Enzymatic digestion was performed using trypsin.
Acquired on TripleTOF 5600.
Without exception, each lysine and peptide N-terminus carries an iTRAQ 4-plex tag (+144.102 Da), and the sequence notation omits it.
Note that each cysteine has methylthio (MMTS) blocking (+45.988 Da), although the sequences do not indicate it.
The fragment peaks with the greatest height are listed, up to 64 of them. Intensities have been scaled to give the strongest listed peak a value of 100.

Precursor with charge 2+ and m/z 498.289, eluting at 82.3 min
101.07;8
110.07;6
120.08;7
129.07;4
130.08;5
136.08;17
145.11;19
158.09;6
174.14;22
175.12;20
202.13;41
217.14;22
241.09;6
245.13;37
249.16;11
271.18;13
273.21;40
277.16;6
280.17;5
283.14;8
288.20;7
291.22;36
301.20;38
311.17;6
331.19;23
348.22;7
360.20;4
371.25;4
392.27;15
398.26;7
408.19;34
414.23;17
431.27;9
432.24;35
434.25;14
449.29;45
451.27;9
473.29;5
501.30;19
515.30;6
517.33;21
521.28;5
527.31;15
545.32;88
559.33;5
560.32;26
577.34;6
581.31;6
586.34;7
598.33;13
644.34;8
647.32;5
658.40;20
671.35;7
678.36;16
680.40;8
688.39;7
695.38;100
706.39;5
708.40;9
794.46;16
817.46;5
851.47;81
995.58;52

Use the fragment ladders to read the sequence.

For the precursor at m/z 498.289 in charge state 2+, the neutral mass is 994.563 Da.

y fragments, read from the C-terminus, starting with one water and one proton (19.018):
y1 175.12: +156.10 = R
y2 288.20: +113.08 = L/I
y3 451.27: +163.07 = Y
y4 598.33: +147.06 = F
y5 695.38: +97.05 = P
y6 794.46: +99.08 = V
From the last y ion up to MH+: 201.11 = G with the terminal +144.10

b ions in order from the N-terminus, measured from a proton (1.007):
b1 202.13: +201.12 = G with the terminal +144.10
b2 301.20: +99.07 = V
b3 398.26: +97.06 = P
b4 545.32: +147.06 = F
Last b -> MH+ - H2O (whole peptide): 432.24 = a gap, not read here

The peptide that matches is GVPFYLR, with a calculated mass of 994.572 Da. The ladders do not distinguish L from I.

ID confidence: secure
Ions assigned: y1 (175.12), y2 (288.20), y3 (451.27), y4 (598.33), y5 (695.38), y6 (794.46), b1 (202.13), b2 (301.20), b3 (398.26), b4 (545.32), y1-NH3 (158.09), y2-NH3 (271.18), y3-NH3 (434.25), y4-NH3 (581.31), y5-NH3 (678.36), b4-H2O (527.31), a1 (174.14), a2 (273.21), a4 (517.33), precursor (995.58), int. PF-CO (217.14), int. PF (245.13), int. PFY (408.19), imm(F) (120.08), imm(Y) (136.08), tag ion (145.11)